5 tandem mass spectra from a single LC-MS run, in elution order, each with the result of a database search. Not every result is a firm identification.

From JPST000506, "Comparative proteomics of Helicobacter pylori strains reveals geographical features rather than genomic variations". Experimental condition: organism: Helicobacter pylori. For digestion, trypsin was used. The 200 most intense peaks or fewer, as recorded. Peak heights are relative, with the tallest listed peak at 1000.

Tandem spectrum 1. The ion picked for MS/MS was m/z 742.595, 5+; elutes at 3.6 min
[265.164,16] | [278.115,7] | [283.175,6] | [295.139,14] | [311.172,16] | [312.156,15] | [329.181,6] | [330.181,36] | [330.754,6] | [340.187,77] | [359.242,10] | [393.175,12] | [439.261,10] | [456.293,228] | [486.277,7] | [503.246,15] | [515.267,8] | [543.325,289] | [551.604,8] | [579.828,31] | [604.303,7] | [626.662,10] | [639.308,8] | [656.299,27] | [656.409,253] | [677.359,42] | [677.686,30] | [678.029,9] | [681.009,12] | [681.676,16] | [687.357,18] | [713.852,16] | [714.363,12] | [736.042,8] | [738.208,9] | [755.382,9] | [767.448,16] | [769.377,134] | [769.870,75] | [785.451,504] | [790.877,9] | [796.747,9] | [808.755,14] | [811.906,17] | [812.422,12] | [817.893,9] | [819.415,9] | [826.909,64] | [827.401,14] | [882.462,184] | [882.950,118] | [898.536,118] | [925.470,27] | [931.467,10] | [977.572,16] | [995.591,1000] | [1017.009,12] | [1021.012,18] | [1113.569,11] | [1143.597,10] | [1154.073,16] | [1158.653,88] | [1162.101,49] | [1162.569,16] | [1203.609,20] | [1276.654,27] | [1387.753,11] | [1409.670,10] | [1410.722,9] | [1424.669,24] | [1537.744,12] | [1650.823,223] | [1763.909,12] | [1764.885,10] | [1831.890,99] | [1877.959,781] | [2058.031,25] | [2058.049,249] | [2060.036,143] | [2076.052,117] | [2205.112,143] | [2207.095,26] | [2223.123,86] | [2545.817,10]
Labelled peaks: y9 (995.591), b16 (1877.959), y7 (785.451), y5 (543.325), y6 (656.409), b18-18 (2058.049), y4 (456.293), b14 (1650.823), b15^2+ (882.462), b19-18 (2205.112), b13^2+ (769.377), b15^2+ isotope (882.950), y8 (898.536), b18 (2076.052), y10 (1158.653), b19 (2223.123), internal PIE (340.187), b13^2+ isotope (769.870), y10^2+ (579.828), b21-17^2+ (1203.609), y7-18 (767.448), internal VTQ-18 (311.172), y9-18 (977.572), internal YPIE (503.246), b13 (1537.744), b15 (1763.909), internal TQY (393.175), y12 (1387.753), y4-17 (439.261), b15 isotope (1764.885), b12 (1409.670), y3 (359.242), b16^3+ (626.662), internal VTQ (329.181)
Rank 1: LLAEAFDHFVEHQLINPTFVTQYPIEISPLAR
Confidence: confident, 99%
Lower-ranked matches: none in contention
Chemical formula: C174H262N42O48

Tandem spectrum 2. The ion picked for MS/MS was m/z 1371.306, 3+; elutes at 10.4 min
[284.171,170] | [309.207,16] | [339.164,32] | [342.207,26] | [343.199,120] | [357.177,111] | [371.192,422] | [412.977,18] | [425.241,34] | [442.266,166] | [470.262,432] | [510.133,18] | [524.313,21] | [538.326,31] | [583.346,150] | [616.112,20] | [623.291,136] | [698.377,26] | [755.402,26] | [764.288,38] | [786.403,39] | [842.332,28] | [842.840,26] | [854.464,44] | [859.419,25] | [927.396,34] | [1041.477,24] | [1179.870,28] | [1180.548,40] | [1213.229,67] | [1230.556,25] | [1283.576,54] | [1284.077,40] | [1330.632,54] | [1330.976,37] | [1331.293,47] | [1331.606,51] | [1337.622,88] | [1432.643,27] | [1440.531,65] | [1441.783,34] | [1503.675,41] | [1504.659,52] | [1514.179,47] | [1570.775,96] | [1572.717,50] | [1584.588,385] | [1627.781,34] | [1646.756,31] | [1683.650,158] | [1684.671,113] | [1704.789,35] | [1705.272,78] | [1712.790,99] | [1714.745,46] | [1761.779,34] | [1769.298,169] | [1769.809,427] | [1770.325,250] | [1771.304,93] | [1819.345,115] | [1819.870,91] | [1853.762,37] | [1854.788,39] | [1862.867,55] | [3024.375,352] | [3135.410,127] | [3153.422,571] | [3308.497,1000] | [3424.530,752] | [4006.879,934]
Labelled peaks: b5 (470.262), b4 (371.192), y2 (284.171), a5 (442.266), b6 (583.346), a4 (343.199), y33-17^2+ (1862.867), b9 (854.464), y16 isotope (1854.788), y16 (1853.762), y16^2+ (927.396), b8 (755.402), b7 (698.377)
Rank 1: GAEIVLDGVEYMVLELEDILGIVSSGSC[+57.0215]C[+57.0215]HTDNHDHK
Confidence: tentative, 60%
Lower-ranked matches: none in contention

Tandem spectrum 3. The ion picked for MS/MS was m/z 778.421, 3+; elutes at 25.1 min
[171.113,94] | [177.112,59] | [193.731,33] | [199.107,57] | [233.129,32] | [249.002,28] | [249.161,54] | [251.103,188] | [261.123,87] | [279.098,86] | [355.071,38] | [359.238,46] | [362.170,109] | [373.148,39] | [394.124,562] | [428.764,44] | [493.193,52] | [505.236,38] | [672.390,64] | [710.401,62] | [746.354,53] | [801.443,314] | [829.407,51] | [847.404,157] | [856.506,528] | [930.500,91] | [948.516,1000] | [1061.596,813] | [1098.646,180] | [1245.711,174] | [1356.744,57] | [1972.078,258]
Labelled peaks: y7 (856.506), y16 (1972.078), y9 (1098.646), y10 (1245.711), b7 (847.404), b3 (362.170), a2 (171.113), internal PIKEEL (710.401), b2 (199.107), y11-17 (1356.744), internal PYIADW (746.354), b7-18 (829.407), y7^2+ (428.764), internal ADW (373.148)
Rank 1: TPYIADWIQFLEPIKEELK
Confidence: fairly confident, 90%
Lower-ranked matches: none in contention
Chemical formula: C112H169N23O31

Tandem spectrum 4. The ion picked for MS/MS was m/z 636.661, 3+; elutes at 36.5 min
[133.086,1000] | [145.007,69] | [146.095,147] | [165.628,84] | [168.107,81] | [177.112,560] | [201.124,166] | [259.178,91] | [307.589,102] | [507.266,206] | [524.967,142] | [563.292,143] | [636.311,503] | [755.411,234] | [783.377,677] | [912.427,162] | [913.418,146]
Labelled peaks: y6 (783.377), b6 (755.411), y4 (507.266), a2 (201.124), y7 (912.427), y7 isotope (913.418), b9^2+ (563.292)
Rank 1: DLLHLYLQEFEANFR
Confidence: fairly confident, 90%
Lower-ranked matches: none in contention
Chemical formula: C89H130N22O25

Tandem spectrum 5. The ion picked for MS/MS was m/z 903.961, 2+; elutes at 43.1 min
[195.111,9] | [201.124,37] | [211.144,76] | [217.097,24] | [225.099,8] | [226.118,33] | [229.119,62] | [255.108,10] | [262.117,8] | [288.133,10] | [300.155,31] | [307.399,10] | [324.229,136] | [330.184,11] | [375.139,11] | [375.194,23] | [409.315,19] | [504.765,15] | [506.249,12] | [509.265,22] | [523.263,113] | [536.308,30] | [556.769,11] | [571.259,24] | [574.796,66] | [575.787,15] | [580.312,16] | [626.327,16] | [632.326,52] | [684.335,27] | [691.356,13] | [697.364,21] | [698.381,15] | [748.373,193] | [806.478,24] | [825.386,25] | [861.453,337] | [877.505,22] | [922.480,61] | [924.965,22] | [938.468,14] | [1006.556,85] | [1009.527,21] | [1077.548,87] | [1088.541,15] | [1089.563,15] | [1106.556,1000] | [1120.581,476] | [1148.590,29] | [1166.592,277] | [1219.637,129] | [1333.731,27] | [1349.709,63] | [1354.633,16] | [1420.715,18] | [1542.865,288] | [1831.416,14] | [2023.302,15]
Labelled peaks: y10 (1006.556), y13 (1349.709), b2 (229.119), a2 (201.124), b3 (300.155), y8 (806.478), y5 (509.265), y9 (877.505), y14 (1420.715), y6 (580.312)
Rank 1: DLASADDIEALIASFGAK
Confidence: fairly confident, 90%
Lower-ranked matches: none in contention
Chemical formula: C79H127N19O29
Further peaks fit a co-eluting peptide: HSANIPAGIFSAPILLPALC[+57.0215]ELFEK (3+), giving b2 (225.099), b5 (523.263), y4 (536.308), b7 (691.356), b8 (748.373), y6 (825.386), b9 (861.453), y7 (938.468), y9 (1106.556), b12 (1166.592), y10 (1219.637), y13 (1542.865)